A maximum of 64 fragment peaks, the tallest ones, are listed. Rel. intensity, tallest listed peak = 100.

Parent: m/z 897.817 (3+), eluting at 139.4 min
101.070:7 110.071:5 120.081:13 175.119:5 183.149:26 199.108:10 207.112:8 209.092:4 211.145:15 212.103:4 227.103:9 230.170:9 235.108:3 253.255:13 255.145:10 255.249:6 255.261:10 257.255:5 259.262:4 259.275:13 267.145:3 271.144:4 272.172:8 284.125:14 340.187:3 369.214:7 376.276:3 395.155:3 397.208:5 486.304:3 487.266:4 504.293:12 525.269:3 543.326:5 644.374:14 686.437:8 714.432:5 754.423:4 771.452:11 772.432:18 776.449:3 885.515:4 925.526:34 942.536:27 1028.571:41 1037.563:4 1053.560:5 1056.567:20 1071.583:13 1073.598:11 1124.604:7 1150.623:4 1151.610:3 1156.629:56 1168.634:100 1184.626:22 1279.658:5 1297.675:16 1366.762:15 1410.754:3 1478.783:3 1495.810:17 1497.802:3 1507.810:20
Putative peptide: FSLRPIGPGMQPLEPEGIQTGTLPR (high)
Mods: none
Chemical formula: C120H195N33O35S
Share of listed intensity explained: 81%
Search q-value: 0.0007
Protein match: Tensin (MGAL_10B015864, A0A8B6H8R7)
Position in protein: 1119-1143
Observed mass: 2690.429 Da
Order taken from the database: F1-S2, L3-R4, P5-I6, P8-G9, T22-L23
Peaks accounted for: 1168.634 (y11); 1156.629 (a11); 1028.571 (a10); 925.526 (b9); 942.536 (y9); 183.149 (internal PI-CO); 1184.626 (b11); 1056.567 (b10); 1507.810 (y14); 772.432 (y7); 1297.675 (y12); 211.145 (internal PI); 284.125 (internal PEG); 644.374 (y6); 120.081 (F immonium); 1071.583 (y10); 504.293 (b4); 771.452 (b7); 255.145 (y2-NH3); 199.108 (internal EP-CO); 227.103 (internal EP); 272.172 (y2); 207.112 (a2); 686.437 (a6); 101.070 (Q immonium); 369.214 (internal GTLP); 1279.658 (y12-H2O); 175.119 (y1); 543.326 (y5); 397.208 (internal PEGI); 714.432 (b6); 1053.560 (y10-H2O); 487.266 (b4-NH3); 212.103 (internal GPG); 209.092 (internal EP-H2O); 885.515 (y8); 1150.623 (y11-H2O); 1151.610 (y11-NH3); 525.269 (internal PEGIQ); 1410.754 (y13); 340.187 (internal PLE); 235.108 (b2); 486.304 (y4)

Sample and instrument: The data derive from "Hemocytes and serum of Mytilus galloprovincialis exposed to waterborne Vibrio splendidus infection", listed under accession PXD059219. The sample derives from Mytilus galloprovincialis. Conditions of this sample: run type: fraction series; material: hemocytes; tmt mix: 5 control and 5 Vibrio splendidus infected pools; fraction: high pH fraction 6. Digestion enzyme: trypsin. Run on LTQ Orbitrap Elite.